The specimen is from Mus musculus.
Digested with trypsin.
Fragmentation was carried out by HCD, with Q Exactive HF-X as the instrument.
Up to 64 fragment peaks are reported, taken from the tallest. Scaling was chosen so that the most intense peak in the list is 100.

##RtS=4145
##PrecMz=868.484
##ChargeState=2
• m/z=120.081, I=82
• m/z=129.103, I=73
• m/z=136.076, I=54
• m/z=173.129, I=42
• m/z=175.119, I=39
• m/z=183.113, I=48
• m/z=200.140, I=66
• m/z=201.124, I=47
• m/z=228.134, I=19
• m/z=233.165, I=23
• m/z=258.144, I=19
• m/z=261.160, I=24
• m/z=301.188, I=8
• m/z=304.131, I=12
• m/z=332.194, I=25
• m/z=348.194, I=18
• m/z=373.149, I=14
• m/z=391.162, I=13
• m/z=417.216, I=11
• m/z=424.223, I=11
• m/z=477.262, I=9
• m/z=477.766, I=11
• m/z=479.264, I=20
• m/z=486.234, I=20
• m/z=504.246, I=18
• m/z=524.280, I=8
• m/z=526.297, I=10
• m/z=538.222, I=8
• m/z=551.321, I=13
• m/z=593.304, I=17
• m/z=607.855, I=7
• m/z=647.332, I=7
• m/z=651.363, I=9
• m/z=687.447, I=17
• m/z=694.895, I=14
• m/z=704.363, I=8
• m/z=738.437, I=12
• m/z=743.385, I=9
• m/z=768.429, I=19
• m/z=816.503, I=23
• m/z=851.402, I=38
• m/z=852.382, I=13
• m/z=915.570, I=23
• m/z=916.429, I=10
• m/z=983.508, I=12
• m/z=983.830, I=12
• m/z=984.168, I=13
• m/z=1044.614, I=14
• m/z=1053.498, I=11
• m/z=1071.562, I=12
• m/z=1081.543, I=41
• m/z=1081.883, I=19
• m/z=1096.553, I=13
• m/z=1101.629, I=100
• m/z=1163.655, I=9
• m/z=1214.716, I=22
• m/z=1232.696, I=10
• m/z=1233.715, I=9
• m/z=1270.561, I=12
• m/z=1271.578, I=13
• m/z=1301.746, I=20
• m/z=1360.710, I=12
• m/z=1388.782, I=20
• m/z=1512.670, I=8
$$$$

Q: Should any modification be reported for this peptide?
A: No, none to report.

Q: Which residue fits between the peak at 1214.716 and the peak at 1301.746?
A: The interval measures 87.030 and matches serine (S), residue mass 87.032.

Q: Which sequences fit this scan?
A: SLFSSIGEVESAKLIR
Est. probability: 99%

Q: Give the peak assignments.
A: y10 at 1101.629, imm(F) at 120.081, int. AK at 200.140, b2-H2O at 183.113, b2 at 201.124, a2 at 173.129, y1 at 175.119, int. LF at 261.160, y7 at 816.503, int. LF-CO at 233.165, y8 at 915.570, y11 at 1214.716, y12 at 1301.746, y13 at 1388.782, y14++ at 768.429, int. SIG at 258.144, b3 at 348.194, b5-H2O at 504.246, y6 at 687.447, y9 at 1044.614, y13++ at 694.895, y10++ at 551.321, b4-H2O at 417.216, y11++ at 607.855

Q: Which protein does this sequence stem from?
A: ELAV-like protein 1 (Elavl1, P70372), residues 38 to 53.

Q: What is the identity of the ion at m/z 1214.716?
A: Identity of m/z 1214.716: y11 - the last 11 residues (IGEVESAKLIR), charge 1+.